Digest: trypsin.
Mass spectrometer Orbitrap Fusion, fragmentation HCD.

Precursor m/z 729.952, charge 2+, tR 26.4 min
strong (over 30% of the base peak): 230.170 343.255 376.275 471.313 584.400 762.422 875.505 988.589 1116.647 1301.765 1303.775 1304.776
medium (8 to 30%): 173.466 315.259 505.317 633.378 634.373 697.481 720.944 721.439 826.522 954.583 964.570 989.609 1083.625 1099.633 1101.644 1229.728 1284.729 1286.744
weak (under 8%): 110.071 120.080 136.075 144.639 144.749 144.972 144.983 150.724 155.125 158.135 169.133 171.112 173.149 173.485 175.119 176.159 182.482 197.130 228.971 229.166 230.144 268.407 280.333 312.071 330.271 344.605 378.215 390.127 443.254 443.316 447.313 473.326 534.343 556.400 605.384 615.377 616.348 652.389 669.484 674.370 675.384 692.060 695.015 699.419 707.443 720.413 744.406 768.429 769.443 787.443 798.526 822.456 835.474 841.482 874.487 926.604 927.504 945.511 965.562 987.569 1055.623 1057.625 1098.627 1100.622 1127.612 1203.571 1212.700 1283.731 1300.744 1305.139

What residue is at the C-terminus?
Lysine (K).

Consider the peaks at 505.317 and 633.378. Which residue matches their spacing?
For a gap of 128.061, the match is glutamine (Q), with residue mass 128.059.

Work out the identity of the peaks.
376.275 → y(1) +K[TMT6plex]
505.317 → y(2) +E
633.378 → y(3) +Q
762.422 → y(4) +E
875.505 → y(5) +L
988.589 → y(6) +L
1116.647 → y(7) +Q
343.255 → b(1) +[TMT6plex]-L
471.313 → b(2) +Q
584.400 → b(3) +L
697.481 → b(4) +L
826.522 → b(5) +E
954.583 → b(6) +Q
1083.625 → b(7) +E
616.348 → y(3)-NH3
744.406 → y(4)-H2O
1098.627 → y(7)-H2O
315.259 → a(1)
443.316 → a(2)
556.400 → a(3)
669.484 → a(4)
798.526 → a(5)
1055.623 → a(7)
720.944 → precursor-H2O(2+)
721.439 → precursor-NH3(2+)
230.170 → tag ion

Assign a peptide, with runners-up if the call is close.
[TMT6plex]-LQLLEQEK[TMT6plex]
Posterior probability: 0.99

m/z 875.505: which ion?
What appears at m/z 875.505 is y(5), namely the last 5 residues (LEQEK), charge 1+.